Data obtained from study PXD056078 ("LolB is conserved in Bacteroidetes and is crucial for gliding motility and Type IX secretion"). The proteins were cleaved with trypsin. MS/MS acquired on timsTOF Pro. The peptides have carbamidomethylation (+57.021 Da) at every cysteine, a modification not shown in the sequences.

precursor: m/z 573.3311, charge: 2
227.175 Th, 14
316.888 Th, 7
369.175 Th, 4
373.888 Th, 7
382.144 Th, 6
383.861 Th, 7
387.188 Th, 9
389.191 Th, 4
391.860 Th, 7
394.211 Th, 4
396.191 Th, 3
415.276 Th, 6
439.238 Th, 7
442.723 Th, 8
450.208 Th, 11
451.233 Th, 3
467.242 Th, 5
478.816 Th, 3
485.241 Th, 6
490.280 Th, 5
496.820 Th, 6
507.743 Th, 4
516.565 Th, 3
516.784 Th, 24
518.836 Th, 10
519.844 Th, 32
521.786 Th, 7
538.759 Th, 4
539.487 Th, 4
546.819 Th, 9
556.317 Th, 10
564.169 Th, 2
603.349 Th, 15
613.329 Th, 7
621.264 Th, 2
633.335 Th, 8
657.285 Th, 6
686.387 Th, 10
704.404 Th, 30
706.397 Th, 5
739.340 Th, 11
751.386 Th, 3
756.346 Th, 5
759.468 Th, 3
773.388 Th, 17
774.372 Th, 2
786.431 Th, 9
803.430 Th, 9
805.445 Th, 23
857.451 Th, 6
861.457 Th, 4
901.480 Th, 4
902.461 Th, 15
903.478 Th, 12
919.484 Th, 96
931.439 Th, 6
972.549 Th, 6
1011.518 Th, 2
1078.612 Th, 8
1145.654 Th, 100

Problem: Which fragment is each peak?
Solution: 603.349 = y5; 704.404 = y6; 805.445 = y7; 919.484 = y8; 516.784 = y9^2+; 227.175 = b2; 387.188 = y3-17; 686.387 = y6-18; 901.480 = y8-18; 902.461 = y8-17; 451.233 = y8-18^2+; 1145.654 = precursor

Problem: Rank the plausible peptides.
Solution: LINTTAKQEK [0.99]

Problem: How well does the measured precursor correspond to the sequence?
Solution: Since the calculated m/z is 573.3299, the error works out to +2.1 ppm.

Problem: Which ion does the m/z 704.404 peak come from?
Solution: The ion y6 accounts for m/z 704.404: the last 6 residues (TAKQEK), charge 1+.